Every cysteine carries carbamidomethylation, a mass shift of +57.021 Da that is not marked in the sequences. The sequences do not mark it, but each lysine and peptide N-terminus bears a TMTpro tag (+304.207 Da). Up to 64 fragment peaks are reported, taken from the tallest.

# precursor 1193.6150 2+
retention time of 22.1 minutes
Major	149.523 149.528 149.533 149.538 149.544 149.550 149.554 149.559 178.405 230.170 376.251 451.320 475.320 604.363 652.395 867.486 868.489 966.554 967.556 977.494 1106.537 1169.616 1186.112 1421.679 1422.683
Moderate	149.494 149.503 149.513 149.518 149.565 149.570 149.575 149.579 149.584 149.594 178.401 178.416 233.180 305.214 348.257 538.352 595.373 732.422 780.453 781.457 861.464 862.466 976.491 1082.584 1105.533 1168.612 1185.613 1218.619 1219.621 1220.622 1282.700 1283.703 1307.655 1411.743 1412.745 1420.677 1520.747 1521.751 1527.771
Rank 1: AVEQEDELSDVSQGGSK - 0.99
Mods: only the fixed ones
Precursor mass error: -0.1 ppm
Intensity explained: 31%
Cleavages seen: 15 of 16
Source protein: C-Jun-amino-terminal kinase-interacting protein 4 (SPAG9, O60271)
Peak assignments:
305.214  intact tag
348.257  a1
376.251  b1
451.320  y1
475.320  b2
538.352  y2
595.373  y3
604.363  b3
652.395  y4
732.422  b4
780.453  y5
781.457  y5 M+1
861.464  b5
867.486  y6
868.489  y6 M+1
966.554  y7
976.491  b6
1105.533  b7
1168.612  y9
1218.619  b8
1420.677  b10

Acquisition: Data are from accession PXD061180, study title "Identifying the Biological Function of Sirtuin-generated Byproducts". Biological source: Homo sapiens. Sample conditions: strain: HCT116; material: cell lysate; extract: soluble fraction after 48-58 °C heat gradient; multiplexed treatments: water control, O-acetyl-ADP-ribose, ADP-ribose, nicotinamide, NAD, AMP (1 mM each). The sample was digested using trypsin. Note that the data were acquired on Orbitrap Fusion Lumos with HCD fragmentation.